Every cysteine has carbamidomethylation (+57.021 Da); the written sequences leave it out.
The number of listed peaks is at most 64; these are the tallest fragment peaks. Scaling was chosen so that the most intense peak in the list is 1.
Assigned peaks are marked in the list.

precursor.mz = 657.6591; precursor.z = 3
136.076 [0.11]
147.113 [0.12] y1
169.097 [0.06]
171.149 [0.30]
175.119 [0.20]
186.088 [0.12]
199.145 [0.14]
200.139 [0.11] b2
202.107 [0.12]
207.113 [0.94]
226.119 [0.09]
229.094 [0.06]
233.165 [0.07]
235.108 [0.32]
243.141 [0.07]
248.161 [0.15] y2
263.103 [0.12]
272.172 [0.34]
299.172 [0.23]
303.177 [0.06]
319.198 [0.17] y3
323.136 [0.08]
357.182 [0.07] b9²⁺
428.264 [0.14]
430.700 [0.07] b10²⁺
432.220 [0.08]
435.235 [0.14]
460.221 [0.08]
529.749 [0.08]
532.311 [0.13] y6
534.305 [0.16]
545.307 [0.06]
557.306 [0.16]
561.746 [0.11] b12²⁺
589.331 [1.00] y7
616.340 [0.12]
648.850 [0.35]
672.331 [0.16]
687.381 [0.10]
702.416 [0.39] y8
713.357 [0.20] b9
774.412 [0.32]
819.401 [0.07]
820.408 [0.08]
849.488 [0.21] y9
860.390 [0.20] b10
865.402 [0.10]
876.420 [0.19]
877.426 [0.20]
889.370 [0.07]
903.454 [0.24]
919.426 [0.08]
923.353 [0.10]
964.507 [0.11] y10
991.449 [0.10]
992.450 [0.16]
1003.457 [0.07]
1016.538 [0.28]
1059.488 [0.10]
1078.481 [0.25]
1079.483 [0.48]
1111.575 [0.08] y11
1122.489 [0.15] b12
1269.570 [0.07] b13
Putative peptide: KAPASSGGGM[+15.9949]FDFLGGGVATK, 0.99
Molecular formula: C86H135N23O28S
Calculated monoisotopic mass: 1969.9568 Da
Precursor mass error: -0.7 ppm
Bonds covered: 11 of 20
From protein: ZNF598/HEL2 PAH domain-containing protein (Esi_0638_0005, D7G5E7)
Position in protein: 705-725
Order taken from the database: K1-A2, P3-G9, G16-V18
Apparently also in the isolation window: QGILESAAIEAGR [z=2] - y1 175.119, b2 186.088, b3 299.172, y3 303.177, y4 432.220, y5 545.307, y6 616.340, y7 687.381, y8 774.412, y9 903.454, y10 1016.538

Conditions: The biological material was derived from Ectocarpus siliculosus. Sample details: strain: Ec32; material: histones from isolated nuclei; extract: acid-extracted histones, SDS-PAGE gel band, protease digest. The proteins were cleaved with trypsin. How were the spectra acquired? On Q Exactive HF-X, using HCD.